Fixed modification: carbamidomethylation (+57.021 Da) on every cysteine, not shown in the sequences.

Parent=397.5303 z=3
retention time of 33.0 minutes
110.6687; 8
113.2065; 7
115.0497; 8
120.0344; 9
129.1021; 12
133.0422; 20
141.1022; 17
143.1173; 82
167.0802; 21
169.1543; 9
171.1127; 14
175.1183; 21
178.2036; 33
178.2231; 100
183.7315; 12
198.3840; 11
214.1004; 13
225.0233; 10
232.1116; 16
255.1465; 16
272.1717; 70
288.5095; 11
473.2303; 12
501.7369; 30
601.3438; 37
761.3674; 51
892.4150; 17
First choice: AVQMCSK[+114.0429]PR [confident, 99%]
Modified residues: a diglycine remnant of ubiquitin on K7; Calculated mass: 1189.5696 Da; Error: -0.4 ppm; Explained intensity: 53%; Protein match: Nucleosome-remodeling factor subunit BPTF (BPTF, Q12830); Species: Homo sapiens; Measured neutral mass: 1189.569 Da
Marked peaks:
133.0422	imm. C(cam)
143.1173	a(2)
171.1127	b(2)
175.1183	y(1)
255.1465	y(2)-NH3
272.1717	y(2)
501.7369	y(7)-H2O(2+)
601.3438	y(4)
761.3674	y(5)
892.4150	y(6)

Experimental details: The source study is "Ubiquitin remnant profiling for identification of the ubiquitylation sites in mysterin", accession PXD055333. Sample origin: Homo sapiens. Digestion was done with trypsin. The measurements used Orbitrap Fusion Lumos as the mass spectrometer and HCD for fragmentation.